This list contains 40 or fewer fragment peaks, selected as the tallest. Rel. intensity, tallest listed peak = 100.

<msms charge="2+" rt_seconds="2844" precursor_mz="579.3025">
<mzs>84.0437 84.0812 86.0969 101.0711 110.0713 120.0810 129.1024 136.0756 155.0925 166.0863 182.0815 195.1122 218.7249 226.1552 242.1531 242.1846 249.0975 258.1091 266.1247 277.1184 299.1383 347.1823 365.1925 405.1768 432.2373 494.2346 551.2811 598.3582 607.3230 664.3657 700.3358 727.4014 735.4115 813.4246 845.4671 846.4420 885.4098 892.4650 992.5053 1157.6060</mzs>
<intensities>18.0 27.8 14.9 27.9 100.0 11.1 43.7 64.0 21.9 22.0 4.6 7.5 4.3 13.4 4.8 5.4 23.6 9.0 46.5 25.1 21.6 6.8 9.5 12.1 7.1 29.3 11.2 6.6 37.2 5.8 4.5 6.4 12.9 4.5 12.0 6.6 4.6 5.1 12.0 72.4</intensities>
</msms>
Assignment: HQVEIKQEF (secure, 99%)
PTMs: none | Elemental formula: C52H80N14O16 | Precursor error: +2.4 ppm | Cleavages seen: 7 of 8
Peak identities: E-H2O immonium (84.0437), K-NH3 immonium (84.0812), L/I immonium (86.0969), Q immonium (101.0711), H immonium (110.0713), F immonium (120.0810), y1 (166.0863), IK internal (242.1846), b2-NH3 (249.0975), QE internal (258.1091), b2 (266.1247), y2-H2O (277.1184), b3-H2O (347.1823), b3 (365.1925), y3-H2O (405.1768), b7 2+ (432.2373), b4 (494.2346), y4 (551.2811), b5 (607.3230), y5 (664.3657), b6 (735.4115), b7-H2O (845.4671), b7-NH3 (846.4420), y7 (892.4650), b8 (992.5053)

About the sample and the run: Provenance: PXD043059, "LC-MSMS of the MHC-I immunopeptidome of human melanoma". The specimen is from Homo sapiens. Recorded for this sample: extract: MHC class I immunoprecipitated peptides. Enzyme: none (no digestion step). Spectrometer: orbitrap.